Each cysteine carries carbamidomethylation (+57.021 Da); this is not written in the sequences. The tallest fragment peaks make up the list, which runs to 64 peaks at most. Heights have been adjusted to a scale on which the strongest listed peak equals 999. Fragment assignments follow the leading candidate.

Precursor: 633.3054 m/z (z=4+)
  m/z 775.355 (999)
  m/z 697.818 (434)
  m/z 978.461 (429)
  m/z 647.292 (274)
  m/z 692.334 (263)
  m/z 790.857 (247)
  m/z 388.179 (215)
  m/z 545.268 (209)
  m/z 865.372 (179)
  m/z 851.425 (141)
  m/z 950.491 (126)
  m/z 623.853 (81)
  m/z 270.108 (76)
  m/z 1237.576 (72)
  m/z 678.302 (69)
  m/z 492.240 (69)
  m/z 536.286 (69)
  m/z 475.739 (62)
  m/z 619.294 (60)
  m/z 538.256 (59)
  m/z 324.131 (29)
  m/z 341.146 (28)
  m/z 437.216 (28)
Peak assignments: 538.256: y9++, 647.292: y11++, 697.818: y12++, 790.857: y13++, 324.131: b3, 437.216: b4, 536.286: b5, 851.425: b8, 950.491: b9
Candidate sequences:
#1 DAHLVVTDVWTSMGQEEETARR, high, 90%
Chemical formula: C106H168N32O38S
Precursor mass error: +0.3 ppm
Matched intensity: 33%
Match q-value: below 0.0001
Protein: Ornithine carbamoyltransferase (argF, Q88NX4)
Species: Pseudomonas putida
Order taken from the database: D1-H3, V6-D8, S12-M13, G14-R22
Probable co-eluting peptide: AAQIDHDNLFPADMWR, charge 3, m/z 633.96; its peaks: 492.240: y3, 678.302: y5, 775.355: y6, 865.372: b8, 978.461: b9

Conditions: Taxonomy: Pseudomonas putida KT2440. Proteolysis: trypsin. Instrument = LTQ Orbitrap XL.